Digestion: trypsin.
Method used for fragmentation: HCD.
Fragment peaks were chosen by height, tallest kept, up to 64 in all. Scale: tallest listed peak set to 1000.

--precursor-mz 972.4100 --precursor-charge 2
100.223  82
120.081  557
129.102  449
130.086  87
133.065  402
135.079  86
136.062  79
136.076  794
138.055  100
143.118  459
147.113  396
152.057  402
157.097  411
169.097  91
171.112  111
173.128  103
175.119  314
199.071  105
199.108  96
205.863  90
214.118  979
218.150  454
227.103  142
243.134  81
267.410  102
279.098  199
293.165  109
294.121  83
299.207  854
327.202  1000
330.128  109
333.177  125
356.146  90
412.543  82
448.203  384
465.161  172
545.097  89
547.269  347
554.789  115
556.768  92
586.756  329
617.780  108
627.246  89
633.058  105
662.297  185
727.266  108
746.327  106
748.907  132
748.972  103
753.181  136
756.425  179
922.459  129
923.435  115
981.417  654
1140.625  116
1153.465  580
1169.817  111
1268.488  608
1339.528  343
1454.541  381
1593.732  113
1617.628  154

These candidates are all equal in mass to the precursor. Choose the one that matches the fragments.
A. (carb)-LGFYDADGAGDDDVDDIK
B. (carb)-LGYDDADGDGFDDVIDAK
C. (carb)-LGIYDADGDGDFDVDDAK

Pick C, (carb)-LGIYDADGDGDFDVDDAK.

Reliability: 99%
Annotated peaks:
- b3, 327.202
- b2, 214.118
- a3, 299.207
- imm. Y, 136.076
- y9, 981.417
- y12, 1268.488
- y11, 1153.465
- imm. F, 120.081
- GI-CO internal, 143.118
- y2, 218.150
- a1, 129.102
- b1, 157.097
- y1, 147.113
- y4, 448.203
- y14, 1454.541
- y5, 547.269
- y13, 1339.528
- YD internal, 279.098
- y6, 662.297
- YDAD internal, 465.161
- y15, 1617.628
- y3, 333.177
- GI internal, 171.112
- DVD internal, 330.128
- y1-NH3, 130.086